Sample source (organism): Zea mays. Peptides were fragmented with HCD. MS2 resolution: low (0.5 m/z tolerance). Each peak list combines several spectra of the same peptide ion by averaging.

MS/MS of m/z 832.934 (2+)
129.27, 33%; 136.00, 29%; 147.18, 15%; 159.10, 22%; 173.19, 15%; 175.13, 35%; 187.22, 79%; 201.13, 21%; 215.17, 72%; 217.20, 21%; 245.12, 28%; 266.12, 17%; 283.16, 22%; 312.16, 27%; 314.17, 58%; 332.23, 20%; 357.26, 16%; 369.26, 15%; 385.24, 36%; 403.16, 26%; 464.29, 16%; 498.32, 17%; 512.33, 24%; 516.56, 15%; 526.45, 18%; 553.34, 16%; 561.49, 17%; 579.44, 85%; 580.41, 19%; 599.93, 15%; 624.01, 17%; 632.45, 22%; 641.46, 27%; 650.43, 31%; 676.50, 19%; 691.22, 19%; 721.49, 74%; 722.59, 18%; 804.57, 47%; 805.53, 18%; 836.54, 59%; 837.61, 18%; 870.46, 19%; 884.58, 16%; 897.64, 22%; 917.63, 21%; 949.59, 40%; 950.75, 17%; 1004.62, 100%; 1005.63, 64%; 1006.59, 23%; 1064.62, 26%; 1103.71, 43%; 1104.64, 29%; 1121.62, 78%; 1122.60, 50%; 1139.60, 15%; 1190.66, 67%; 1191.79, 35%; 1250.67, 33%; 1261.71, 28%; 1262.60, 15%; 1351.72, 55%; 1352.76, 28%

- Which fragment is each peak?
  579.44 y5, 187.22 a2, 1121.62 y11, 721.49 y7, 215.17 b2, 836.54 y8, 314.17 b3, 1351.72 y13, 1122.60 y11 isotope, 949.59 y9, 175.13 y1, 1250.67 y12, 650.43 y6, 1352.76 y13 isotope, 1064.62 y10, 632.45 y6-H2O, 676.50 y13 2+, 580.41 y5 isotope, 837.61 y8 isotope, 526.45 b5-H2O, 722.59 y7 isotope, 950.75 y9 isotope, 464.29 y4-H2O

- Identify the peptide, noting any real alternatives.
    TLVTEGDLDAAPGHLR [99%]

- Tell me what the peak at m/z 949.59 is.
  m/z 949.59 is y9: the last 9 residues (LDAAPGHLR), charge 1+.

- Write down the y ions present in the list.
  y1, y5, y6, y7, y8, y9, y10, y11, y12 and y13.

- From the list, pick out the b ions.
  b2 and b3.